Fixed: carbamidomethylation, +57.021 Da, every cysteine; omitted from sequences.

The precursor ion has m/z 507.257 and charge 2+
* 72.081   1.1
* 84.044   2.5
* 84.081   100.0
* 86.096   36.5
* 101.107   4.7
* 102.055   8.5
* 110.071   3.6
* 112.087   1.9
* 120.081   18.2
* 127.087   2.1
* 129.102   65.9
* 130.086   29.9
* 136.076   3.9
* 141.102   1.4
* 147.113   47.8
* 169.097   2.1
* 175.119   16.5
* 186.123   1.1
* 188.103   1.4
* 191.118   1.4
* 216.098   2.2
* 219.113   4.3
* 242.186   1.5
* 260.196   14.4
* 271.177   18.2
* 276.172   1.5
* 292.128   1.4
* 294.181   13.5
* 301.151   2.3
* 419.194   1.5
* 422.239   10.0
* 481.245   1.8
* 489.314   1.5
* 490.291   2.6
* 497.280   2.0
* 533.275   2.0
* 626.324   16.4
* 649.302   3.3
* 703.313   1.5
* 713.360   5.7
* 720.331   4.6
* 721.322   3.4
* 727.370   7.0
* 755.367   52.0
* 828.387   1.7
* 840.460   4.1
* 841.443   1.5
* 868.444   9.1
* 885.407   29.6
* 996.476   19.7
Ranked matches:
1) KGDYQGAFK (secure)
Modified residues: none
Explained intensity: 59%
Cleavages seen: 6 of 8
Measured neutral mass: 1012.499 Da
Stretches of unproven order: Y4-Q5, G6-A7
Ion assignments:
y1	147.113
y2	294.181
y4	422.239
y6	713.360
y7	828.387
y8	885.407
b2	186.123
b3	301.151
b7	720.331
y1-H2O	129.102
y1-NH3	130.086
y2-H2O	276.172
y5-NH3	533.275
b2-NH3	169.097
a1	101.107
imm. Q-NH3	84.044
imm. K-NH3	84.081
imm. F	120.081
imm. Y	136.076

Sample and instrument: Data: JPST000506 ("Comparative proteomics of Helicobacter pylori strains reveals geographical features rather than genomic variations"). Sample conditions: organism: Helicobacter pylori. Proteolytic enzyme: trypsin.